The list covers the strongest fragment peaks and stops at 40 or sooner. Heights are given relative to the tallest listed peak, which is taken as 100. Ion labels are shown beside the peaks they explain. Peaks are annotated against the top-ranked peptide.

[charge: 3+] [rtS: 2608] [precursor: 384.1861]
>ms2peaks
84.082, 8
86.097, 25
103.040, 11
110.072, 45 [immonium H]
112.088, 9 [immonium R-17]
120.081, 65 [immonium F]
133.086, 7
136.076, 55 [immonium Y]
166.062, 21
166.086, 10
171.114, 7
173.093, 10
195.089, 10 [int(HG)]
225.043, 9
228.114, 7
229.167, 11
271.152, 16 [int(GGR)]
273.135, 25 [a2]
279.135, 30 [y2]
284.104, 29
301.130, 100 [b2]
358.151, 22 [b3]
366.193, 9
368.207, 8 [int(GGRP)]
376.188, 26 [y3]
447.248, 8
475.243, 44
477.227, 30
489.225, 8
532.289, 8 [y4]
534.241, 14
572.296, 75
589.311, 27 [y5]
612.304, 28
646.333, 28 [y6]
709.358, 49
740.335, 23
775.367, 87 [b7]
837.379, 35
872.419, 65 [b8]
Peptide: YHGFGGRPPY
Estimated probability: 0.99
Alternatives: none close
Elemental formula: C55H71N15O13; Error: +0.8 ppm; Share of listed intensity explained: 57%; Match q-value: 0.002; Species: Homo sapiens; Neutral mass: 1149.536 Da; Order not fixed by the main ion series: Y1-H2, P9-Y10

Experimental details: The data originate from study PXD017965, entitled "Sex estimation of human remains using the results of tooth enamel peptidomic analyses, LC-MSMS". The sample was taken from Homo sapiens. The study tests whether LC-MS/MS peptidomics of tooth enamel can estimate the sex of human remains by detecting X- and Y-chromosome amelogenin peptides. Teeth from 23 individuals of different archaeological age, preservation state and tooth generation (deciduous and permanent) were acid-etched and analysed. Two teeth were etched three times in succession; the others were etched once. The sample: material: tooth enamel (archaeological remains). Measurement was carried out with no protease digestion. Mass spectrometer: Q Exactive.